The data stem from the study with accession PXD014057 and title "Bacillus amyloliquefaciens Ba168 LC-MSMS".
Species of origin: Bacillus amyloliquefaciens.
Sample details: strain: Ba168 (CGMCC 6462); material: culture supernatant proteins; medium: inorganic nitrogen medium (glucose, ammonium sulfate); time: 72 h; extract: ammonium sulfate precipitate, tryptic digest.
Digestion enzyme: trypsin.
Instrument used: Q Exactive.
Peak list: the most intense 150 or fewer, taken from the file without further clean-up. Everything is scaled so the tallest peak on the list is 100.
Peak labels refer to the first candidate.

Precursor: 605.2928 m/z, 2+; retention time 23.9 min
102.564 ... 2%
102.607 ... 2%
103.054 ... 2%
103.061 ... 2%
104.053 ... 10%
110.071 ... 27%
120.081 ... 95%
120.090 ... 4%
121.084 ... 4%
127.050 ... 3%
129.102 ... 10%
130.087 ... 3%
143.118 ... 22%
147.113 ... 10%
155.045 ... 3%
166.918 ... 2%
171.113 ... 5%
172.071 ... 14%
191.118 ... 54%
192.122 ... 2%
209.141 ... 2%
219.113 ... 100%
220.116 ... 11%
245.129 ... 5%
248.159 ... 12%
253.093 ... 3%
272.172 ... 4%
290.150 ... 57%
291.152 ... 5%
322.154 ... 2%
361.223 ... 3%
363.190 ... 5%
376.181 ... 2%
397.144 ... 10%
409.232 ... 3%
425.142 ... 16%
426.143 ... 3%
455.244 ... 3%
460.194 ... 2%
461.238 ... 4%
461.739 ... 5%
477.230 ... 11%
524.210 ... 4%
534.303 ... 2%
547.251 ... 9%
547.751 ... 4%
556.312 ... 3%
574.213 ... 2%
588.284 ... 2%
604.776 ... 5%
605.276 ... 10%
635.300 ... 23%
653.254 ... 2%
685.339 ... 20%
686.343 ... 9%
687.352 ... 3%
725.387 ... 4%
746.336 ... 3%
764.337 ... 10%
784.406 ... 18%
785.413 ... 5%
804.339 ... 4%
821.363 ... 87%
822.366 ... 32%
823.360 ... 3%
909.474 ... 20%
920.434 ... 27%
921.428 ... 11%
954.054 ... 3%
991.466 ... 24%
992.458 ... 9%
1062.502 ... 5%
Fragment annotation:
y1	147.11
y2	248.16
y3	363.19
y4	477.23
y6	635.30
y7	764.34
y8	821.36
y9	920.43
y10	991.47
y11	1062.50
b2	219.11
b3	290.15
y1-H2O	129.10
y1-NH3	130.09
y7-H2O	746.34
y8-NH3	804.34
a2	191.12
int AV-CO	143.12
int AV	171.11
immonium F	120.08
immonium F isotope	121.08
a2 isotope	192.12
b2 isotope	220.12
b3 isotope	291.15
y8 isotope	822.37
ID: FAAVGEGTNDTK - 99%
Formula: C51H80N14O20; Error: +3.1 ppm; Explained intensity: 68%; Cleavages seen: 10 of 11; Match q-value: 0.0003; Precursor neutral mass: 1208.571 Da
Likely also present: DGDHVEFHRP/2 at m/z 604.78, with y2 272.17, y3 409.23, b4 425.14, b5 524.21, b6 653.25, y5 685.34, y6 784.41